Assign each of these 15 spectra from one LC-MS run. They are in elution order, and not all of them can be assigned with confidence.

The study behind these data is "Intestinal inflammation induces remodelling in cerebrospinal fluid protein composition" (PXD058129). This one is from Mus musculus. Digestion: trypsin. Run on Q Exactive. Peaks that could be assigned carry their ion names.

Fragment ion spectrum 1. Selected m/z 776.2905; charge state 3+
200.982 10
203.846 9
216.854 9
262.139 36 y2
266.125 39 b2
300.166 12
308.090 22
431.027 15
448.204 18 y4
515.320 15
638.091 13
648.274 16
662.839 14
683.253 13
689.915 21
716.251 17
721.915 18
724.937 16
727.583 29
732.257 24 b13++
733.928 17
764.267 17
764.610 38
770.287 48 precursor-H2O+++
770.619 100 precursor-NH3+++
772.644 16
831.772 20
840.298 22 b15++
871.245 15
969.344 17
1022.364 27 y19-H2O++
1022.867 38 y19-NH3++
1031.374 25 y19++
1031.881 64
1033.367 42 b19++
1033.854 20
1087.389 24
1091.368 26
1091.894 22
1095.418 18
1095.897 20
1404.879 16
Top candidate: HQSEQGNQGQESDSEAEGEDK and a calcium ion in place of two protons (+37.947 Da), position not fixed by the fragments - 0.40

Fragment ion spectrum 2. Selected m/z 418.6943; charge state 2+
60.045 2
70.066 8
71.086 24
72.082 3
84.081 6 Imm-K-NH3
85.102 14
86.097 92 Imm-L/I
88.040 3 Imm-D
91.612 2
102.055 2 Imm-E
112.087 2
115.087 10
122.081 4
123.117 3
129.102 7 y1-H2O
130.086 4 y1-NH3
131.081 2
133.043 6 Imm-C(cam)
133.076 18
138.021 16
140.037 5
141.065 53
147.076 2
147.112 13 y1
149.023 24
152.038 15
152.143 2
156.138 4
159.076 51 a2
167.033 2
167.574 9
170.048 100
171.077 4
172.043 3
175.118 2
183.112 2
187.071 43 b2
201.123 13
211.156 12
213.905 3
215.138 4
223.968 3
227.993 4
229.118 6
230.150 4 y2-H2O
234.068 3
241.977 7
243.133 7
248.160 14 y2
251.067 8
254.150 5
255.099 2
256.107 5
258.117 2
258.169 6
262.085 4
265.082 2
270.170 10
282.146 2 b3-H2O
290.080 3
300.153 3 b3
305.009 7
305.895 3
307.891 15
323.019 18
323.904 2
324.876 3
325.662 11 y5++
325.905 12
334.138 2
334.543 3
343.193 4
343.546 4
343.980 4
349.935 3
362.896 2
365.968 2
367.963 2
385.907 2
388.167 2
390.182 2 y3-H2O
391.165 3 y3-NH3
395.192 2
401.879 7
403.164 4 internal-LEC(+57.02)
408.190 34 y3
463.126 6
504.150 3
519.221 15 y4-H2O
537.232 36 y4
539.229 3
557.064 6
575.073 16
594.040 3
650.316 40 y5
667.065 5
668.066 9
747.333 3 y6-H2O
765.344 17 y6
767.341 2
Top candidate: ADLEC(+57.02)TK - 0.99
Modifications: carbamidomethylation on C5; Mass error: -0.6 ppm; Cleavages seen: 6 of 6

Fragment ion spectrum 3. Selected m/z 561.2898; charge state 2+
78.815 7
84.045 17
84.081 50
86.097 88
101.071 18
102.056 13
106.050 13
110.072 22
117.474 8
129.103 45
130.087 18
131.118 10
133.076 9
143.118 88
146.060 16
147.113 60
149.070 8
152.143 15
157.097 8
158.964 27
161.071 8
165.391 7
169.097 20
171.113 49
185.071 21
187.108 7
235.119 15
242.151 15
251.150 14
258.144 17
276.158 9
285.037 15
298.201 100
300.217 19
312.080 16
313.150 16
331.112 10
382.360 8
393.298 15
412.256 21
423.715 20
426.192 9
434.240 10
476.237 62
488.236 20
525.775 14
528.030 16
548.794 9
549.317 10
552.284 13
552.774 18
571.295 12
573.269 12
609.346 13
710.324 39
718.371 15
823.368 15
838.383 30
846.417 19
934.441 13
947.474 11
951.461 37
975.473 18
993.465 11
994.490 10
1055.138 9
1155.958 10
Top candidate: unknown

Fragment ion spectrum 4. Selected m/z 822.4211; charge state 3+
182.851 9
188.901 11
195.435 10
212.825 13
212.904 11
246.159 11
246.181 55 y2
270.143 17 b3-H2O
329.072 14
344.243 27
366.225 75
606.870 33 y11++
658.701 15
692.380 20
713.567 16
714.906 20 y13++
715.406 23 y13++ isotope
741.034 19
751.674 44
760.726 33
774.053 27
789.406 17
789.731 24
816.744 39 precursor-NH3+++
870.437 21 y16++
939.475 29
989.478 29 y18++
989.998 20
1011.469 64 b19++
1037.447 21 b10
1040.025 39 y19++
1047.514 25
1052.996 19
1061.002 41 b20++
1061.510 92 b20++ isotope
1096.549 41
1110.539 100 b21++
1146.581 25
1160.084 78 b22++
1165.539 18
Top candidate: VSTVTTHSSDSEVPSRVTEVVVK and a sodium ion in place of a proton (+21.982 Da), position not fixed by the fragments - 0.40

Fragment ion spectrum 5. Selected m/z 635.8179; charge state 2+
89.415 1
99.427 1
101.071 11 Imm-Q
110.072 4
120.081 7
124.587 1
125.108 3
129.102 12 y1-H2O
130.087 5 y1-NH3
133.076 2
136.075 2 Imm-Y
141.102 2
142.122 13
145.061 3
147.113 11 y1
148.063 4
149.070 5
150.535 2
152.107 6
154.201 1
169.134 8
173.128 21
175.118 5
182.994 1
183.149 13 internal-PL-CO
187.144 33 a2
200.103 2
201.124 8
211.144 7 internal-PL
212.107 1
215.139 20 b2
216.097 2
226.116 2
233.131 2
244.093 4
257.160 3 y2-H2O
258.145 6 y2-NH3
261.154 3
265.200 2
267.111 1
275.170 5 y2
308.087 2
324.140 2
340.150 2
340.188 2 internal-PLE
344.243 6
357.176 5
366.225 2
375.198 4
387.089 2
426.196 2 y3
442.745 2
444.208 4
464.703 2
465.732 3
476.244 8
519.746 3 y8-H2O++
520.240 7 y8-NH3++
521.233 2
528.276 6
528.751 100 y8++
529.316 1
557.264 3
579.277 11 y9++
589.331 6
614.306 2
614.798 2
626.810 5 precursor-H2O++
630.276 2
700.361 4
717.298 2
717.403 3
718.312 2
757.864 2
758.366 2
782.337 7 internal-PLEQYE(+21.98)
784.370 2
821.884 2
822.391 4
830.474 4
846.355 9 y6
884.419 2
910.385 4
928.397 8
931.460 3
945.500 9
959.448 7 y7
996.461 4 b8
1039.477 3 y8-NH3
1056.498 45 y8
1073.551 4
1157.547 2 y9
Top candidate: LTPLEQYEQK, carrying a sodium ion in place of a proton (+21.982 Da) at an undetermined site - 0.90

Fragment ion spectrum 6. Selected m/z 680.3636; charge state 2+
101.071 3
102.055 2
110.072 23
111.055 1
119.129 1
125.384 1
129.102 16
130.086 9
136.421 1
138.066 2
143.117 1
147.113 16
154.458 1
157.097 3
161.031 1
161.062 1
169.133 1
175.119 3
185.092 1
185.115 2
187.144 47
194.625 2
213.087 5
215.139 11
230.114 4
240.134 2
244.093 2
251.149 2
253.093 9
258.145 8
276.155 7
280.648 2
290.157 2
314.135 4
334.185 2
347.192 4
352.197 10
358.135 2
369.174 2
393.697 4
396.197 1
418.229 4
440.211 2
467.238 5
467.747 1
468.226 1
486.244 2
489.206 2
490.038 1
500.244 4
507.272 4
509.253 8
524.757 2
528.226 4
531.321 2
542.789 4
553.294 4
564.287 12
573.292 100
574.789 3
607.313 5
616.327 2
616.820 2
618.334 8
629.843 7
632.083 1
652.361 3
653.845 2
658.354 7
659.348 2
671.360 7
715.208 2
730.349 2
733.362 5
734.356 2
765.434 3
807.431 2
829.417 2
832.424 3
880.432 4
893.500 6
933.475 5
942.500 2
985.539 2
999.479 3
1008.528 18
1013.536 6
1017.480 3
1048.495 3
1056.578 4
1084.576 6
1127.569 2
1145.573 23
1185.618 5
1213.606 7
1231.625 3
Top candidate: no peptide assigned

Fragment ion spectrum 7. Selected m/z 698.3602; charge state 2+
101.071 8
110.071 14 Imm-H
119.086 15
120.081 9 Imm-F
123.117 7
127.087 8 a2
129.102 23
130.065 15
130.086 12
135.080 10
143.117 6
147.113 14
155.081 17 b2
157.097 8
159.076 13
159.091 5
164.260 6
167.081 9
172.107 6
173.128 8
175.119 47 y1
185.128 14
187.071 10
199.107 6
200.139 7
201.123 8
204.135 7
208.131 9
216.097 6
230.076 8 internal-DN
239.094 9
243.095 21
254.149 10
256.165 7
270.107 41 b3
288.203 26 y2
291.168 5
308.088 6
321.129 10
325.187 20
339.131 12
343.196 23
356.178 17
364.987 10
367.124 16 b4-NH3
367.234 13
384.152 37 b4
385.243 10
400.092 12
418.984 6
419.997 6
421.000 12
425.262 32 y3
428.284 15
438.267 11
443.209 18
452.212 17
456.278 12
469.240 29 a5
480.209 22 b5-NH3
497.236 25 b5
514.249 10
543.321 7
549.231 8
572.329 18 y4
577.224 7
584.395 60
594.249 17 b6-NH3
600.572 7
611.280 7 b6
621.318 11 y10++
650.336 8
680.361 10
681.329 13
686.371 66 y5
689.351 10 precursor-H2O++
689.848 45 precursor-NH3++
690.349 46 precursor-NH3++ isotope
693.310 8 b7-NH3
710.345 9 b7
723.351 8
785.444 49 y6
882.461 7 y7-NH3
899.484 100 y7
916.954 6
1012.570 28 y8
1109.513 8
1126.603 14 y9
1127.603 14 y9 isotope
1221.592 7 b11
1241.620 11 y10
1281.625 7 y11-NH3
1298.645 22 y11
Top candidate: PGDNLNVNFHLR - 0.99
Modifications: none; Mass error: +0.3 ppm; Cleavages seen: 11 of 11

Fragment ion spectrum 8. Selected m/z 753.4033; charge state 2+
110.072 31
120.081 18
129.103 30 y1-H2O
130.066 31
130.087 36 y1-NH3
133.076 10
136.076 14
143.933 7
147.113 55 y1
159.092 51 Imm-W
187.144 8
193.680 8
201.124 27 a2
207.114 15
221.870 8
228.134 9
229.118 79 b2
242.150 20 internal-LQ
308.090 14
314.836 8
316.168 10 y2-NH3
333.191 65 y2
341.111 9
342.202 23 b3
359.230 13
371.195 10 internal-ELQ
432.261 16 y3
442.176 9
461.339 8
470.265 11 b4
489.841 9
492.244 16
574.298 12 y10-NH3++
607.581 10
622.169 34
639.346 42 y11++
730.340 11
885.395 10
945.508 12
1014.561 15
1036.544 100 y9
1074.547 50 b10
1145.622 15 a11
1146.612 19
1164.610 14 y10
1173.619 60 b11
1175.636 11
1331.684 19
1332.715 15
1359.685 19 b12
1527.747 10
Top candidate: VELQPGTVVEVWK + a sodium ion in place of a proton (+21.982 Da) (site open) - 0.90

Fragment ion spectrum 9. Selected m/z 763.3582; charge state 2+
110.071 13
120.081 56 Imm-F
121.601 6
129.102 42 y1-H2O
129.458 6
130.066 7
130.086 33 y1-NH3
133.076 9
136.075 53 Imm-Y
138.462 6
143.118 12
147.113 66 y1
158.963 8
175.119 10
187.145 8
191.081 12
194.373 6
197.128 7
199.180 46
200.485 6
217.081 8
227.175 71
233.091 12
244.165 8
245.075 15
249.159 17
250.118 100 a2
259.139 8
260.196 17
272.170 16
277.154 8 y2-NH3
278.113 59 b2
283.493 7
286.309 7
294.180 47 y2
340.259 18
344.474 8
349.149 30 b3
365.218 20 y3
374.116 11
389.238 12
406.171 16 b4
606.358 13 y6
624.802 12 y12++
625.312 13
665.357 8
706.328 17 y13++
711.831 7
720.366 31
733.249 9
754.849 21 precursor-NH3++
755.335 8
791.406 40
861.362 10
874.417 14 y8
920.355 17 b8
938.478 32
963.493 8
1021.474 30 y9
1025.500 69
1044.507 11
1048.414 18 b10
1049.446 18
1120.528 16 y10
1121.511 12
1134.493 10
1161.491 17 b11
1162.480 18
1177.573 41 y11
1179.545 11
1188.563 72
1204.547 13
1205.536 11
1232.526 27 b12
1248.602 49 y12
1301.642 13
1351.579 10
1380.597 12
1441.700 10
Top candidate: NYAGVFMDAGLAFK with a sodium ion in place of a proton (+21.982 Da) (unlocalised) - 0.90

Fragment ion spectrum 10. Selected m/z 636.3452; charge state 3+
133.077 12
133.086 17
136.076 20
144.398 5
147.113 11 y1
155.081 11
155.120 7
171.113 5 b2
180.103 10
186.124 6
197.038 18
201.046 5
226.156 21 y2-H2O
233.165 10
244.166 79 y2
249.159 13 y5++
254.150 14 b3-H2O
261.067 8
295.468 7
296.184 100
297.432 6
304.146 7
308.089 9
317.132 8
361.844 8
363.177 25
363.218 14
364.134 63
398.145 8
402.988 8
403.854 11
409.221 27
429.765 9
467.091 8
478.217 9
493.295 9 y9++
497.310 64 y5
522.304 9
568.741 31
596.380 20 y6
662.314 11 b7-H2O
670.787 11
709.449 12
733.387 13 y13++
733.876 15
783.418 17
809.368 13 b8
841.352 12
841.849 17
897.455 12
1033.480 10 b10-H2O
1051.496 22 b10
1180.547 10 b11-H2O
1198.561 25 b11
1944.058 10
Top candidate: LGTAVSEEIEFIVPGVPK with a sodium ion in place of a proton (+21.982 Da) (unlocalised) - 0.90

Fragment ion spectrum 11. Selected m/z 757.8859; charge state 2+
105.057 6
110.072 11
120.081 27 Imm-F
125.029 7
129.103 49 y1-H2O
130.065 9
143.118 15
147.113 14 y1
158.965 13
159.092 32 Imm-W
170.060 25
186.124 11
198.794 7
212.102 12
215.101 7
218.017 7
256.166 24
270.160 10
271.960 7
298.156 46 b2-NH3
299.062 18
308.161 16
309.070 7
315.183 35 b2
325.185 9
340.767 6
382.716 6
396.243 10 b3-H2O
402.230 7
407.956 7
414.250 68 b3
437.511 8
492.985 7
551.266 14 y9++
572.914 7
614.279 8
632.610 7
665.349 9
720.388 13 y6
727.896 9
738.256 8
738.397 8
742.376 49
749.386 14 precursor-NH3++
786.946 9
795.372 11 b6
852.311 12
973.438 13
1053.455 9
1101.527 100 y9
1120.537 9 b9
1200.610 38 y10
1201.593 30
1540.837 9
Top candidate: WKVPFDPLDTFK + a sodium ion in place of a proton (+21.982 Da) (site open) - 0.40

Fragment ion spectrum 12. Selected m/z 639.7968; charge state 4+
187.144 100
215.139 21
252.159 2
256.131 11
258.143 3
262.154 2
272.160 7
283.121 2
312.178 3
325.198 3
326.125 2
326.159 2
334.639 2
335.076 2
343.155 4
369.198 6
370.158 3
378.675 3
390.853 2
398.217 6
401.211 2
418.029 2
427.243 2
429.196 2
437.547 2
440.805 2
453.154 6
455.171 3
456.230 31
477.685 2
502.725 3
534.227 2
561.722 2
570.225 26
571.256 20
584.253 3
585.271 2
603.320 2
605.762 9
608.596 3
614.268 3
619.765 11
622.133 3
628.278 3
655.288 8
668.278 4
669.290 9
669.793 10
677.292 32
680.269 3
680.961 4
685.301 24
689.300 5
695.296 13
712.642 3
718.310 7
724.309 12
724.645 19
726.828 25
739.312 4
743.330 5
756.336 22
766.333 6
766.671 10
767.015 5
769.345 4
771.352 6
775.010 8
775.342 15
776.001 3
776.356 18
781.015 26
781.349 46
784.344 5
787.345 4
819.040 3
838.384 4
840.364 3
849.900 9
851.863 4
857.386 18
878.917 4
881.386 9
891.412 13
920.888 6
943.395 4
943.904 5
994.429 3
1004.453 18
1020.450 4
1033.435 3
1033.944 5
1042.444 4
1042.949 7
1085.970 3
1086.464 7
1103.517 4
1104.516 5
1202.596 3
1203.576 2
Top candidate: no reliable match

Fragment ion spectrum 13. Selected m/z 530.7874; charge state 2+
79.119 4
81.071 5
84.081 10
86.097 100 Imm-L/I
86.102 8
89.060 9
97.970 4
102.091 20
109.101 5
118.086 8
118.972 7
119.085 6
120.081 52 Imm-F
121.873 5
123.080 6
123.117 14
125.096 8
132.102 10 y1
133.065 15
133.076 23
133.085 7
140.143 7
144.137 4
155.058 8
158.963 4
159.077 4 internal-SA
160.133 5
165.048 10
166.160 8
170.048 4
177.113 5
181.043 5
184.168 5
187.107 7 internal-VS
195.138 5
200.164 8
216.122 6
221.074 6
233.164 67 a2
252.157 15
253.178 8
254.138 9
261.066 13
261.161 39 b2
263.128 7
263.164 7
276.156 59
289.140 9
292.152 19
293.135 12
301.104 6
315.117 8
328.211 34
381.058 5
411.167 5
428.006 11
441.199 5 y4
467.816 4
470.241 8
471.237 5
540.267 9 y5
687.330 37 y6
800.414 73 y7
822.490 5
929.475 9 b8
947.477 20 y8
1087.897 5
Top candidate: LFIFVSAEL plus a sodium ion in place of a proton (+21.982 Da), site not determined - 0.90

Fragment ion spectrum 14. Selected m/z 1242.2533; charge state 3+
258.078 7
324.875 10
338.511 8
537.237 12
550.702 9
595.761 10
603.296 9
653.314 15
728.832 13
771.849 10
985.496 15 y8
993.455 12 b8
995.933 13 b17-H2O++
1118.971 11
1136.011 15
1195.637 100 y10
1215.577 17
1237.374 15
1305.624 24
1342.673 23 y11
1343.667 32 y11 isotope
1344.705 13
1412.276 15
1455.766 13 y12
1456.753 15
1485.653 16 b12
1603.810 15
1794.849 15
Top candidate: TSYDILYHTDFESGYSEIFLM(+15.99)PLWTSYTISK picked at isotope +1 - 0.60

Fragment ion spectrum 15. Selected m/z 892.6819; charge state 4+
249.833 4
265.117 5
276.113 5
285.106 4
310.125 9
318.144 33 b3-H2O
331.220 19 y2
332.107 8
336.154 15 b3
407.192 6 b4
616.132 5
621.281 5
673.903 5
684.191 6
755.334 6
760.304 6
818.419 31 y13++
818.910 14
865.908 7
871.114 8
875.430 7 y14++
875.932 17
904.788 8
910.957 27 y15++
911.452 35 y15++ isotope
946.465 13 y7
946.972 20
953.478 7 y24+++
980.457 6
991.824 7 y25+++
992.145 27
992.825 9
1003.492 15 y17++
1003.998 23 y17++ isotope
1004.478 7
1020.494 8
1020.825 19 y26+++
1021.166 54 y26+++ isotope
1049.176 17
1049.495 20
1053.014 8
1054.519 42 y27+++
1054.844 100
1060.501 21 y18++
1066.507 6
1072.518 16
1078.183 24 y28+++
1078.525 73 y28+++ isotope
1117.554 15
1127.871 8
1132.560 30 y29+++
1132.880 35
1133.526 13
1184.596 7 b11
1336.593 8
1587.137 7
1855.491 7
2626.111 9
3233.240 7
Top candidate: ATYATSDFTLLELNNAANPAFNLFWAGWDRR, carrying a sodium ion in place of a proton (+21.982 Da) at an undetermined site - 0.40